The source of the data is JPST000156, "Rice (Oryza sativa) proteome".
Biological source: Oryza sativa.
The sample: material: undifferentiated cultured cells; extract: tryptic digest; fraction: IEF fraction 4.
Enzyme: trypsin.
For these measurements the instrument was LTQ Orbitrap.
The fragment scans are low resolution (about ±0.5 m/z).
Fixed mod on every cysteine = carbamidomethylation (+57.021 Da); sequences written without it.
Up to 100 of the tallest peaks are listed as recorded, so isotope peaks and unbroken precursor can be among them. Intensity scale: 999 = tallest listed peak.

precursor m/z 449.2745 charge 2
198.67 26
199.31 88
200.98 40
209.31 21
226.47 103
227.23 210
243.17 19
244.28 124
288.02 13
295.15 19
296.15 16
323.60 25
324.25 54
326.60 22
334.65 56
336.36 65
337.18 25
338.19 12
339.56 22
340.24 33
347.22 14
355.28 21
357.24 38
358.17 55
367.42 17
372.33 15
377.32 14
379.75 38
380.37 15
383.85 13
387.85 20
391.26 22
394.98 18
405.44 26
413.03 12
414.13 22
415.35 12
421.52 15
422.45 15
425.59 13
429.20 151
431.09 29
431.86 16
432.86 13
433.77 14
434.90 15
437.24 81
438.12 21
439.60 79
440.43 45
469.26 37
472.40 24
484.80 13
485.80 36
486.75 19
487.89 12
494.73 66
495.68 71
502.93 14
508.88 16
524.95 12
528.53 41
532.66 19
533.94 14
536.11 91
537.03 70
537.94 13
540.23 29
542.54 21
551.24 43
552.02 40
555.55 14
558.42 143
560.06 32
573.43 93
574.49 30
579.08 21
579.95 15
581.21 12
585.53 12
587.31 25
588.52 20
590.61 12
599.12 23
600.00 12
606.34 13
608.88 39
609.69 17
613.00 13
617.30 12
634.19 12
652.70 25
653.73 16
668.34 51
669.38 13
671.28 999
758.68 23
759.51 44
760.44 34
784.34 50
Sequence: LLLEANPK (prob. 0.99)
Modified residues: none; Formula: C41H72N10O12; Monoisotopic mass: 896.5331 Da; Precursor error: +1.5 ppm; Explained intensity: 42%; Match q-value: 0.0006; Neutral mass: 896.534 Da
Peak annotations: 199.31: a2 | 227.23: b2 | 244.28: y2 | 358.17: y3 | 429.20: y4 | 469.26: b4 | 558.42: y5 | 671.28: y6 | 784.34: y7